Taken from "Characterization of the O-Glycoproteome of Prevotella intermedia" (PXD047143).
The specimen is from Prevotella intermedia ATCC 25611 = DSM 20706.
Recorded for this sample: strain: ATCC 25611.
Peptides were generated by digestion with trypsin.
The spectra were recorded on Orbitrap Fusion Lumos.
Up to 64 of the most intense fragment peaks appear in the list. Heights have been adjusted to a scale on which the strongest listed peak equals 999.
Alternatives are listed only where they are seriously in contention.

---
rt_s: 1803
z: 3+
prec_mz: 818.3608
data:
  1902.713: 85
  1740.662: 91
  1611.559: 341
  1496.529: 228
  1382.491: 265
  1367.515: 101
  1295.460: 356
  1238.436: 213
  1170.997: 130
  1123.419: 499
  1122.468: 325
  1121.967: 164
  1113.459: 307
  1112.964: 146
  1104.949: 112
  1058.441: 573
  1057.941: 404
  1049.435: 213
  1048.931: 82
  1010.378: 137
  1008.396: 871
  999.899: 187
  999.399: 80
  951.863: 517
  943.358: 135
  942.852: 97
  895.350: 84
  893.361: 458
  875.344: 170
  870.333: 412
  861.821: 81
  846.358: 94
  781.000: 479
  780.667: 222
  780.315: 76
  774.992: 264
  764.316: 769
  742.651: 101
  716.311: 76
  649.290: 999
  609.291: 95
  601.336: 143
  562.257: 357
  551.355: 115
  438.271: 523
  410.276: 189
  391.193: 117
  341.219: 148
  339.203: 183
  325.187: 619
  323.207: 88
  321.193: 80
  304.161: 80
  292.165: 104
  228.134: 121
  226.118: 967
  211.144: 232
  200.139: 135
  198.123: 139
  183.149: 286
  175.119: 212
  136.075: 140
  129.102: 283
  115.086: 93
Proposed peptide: LPQVIYKDNSGDDDEDSGNSER (0.99)
Elemental formula: C99H153N29O44
Calculated mass: 2452.0626 Da
Precursor mass error: -0.8 ppm
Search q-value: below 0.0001
Observed mass: 2452.061 Da
Stretches of unproven order: G18-N19
Peak identities:
m/z 175.119: y1
m/z 304.161: y2
m/z 391.193: y3
m/z 562.257: y5
m/z 649.290: y6
m/z 764.316: y7
m/z 893.361: y8
m/z 1123.419: y10
m/z 1238.436: y11
m/z 1295.460: y12
m/z 1382.491: y13
m/z 1496.529: y14
m/z 1611.559: y15
m/z 870.333: y16^2+
m/z 1902.713: y17
m/z 951.863: y17^2+
m/z 1057.941: y19^2+
m/z 1121.967: y20^2+
m/z 780.667: y21^3+
m/z 211.144: b2
m/z 339.203: b3
m/z 438.271: b4
m/z 551.355: b5
m/z 875.344: y8-H2O
m/z 861.821: y16-NH3^2+
m/z 942.852: y17-H2O^2+
m/z 943.358: y17-NH3^2+
m/z 999.399: y18-H2O^2+
m/z 999.899: y18-NH3^2+
m/z 1048.931: y19-H2O^2+
m/z 1049.435: y19-NH3^2+
m/z 1112.964: y20-H2O^2+
m/z 1113.459: y20-NH3^2+
m/z 321.193: b3-H2O
m/z 183.149: a2
m/z 410.276: a4
m/z 198.123: int PQ-CO
m/z 200.139: int QV-CO
m/z 226.118: int PQ
m/z 228.134: int QV
m/z 292.165: int YK
m/z 325.187: int PQV
m/z 341.219: int QVI
m/z 601.336: int PQVIY
m/z 136.075: immonium Y
m/z 781.000: y21^3+ M+1
m/z 1058.441: y19^2+ M+1
m/z 1122.468: y20^2+ M+1